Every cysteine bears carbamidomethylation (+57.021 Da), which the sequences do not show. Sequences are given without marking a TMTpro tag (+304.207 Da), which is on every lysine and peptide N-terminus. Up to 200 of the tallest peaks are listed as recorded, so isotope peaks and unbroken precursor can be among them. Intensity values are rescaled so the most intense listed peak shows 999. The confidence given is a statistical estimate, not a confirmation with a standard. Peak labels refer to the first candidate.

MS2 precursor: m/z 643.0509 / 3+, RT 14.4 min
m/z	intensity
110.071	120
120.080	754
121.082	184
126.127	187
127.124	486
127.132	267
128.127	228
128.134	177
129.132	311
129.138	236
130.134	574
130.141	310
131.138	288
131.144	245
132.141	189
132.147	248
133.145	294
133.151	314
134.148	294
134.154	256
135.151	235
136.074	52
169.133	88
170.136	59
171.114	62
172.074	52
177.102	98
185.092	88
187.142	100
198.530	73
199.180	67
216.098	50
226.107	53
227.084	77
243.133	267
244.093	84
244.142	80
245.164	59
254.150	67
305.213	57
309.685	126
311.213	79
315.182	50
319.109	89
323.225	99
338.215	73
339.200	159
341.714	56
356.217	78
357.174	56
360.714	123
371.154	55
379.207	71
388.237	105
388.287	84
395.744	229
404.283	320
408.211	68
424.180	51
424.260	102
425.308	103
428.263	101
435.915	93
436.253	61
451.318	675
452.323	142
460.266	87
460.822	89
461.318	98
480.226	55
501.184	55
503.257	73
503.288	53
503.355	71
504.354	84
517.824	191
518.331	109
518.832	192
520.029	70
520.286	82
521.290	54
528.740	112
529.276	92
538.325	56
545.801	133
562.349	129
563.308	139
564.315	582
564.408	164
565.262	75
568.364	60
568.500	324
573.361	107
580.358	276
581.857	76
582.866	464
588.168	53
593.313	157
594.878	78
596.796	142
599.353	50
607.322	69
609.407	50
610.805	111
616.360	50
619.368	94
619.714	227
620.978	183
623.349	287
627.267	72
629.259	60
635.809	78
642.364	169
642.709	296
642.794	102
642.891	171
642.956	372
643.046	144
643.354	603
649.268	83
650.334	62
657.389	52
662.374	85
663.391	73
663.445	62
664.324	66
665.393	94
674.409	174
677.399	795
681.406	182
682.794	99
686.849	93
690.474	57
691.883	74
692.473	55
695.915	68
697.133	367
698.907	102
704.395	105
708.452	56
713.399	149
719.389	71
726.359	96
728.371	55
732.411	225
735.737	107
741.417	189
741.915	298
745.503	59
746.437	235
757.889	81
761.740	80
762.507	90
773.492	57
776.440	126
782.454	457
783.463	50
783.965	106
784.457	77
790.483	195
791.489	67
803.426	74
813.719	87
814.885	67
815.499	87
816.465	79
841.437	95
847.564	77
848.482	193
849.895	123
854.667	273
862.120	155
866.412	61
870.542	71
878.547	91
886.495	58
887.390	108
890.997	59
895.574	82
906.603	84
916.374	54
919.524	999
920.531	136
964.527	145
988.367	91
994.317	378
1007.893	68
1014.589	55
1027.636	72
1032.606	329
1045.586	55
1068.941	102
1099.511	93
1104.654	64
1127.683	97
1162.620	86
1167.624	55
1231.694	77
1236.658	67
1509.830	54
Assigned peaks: [(451.318, "y1 +K"), (580.358, "y2 +E"), (681.406, "y3 +T"), (782.454, "y4 +T"), (746.437, "y10^2"), (564.315, "b2 +MQ"), (677.399, "b3 +L"), (790.483, "b4 +L"), (919.524, "b5 +E"), (1032.606, "b6 +I"), (562.349, "y2-H2O"), (663.391, "y3-H2O"), (1014.589, "b6-H2O"), (1127.683, "b7-H2O"), (643.046, "precursor^3"), (356.217, "internal LLE"), (305.213, "tag ion"), (126.127, "reporter ion"), (127.124, "reporter ion"), (127.132, "reporter ion"), (128.127, "reporter ion"), (128.134, "reporter ion"), (129.132, "reporter ion"), (129.138, "reporter ion"), (130.134, "reporter ion"), (130.141, "reporter ion"), (131.138, "reporter ion"), (131.144, "reporter ion"), (132.141, "reporter ion"), (132.147, "reporter ion"), (133.145, "reporter ion"), (133.151, "reporter ion"), (134.148, "reporter ion"), (134.154, "reporter ion"), (135.151, "reporter ion"), (452.323, "y1 isotope"), (783.463, "y4 isotope"), (791.489, "b4 isotope"), (920.531, "b5 isotope")]
Peptide candidates:
1. MQLLEIITTEK (0.99)
PTMs: only the fixed ones
Calculated monoisotopic mass: 1926.1357 Da
Precursor mass error: -2.5 ppm
Share of listed intensity explained: 37%
Bond coverage: 10 of 10
Protein: Trifunctional enzyme subunit alpha, mitochondrial (HADHA, P40939)
Residues: 506-516
Observed mass: 1926.131 Da
Residues whose order the peaks leave open: none

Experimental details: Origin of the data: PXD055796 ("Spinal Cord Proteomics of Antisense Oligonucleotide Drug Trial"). Sampled organism(s): Homo sapiens. Conditions of this sample: run type: fraction series; material: spinal cord tissue; extract: high-pH reversed-phase peptide fraction; fraction: 28. Digestion enzyme: trypsin. The spectra come from Orbitrap Astral, and fragmentation was by HCD.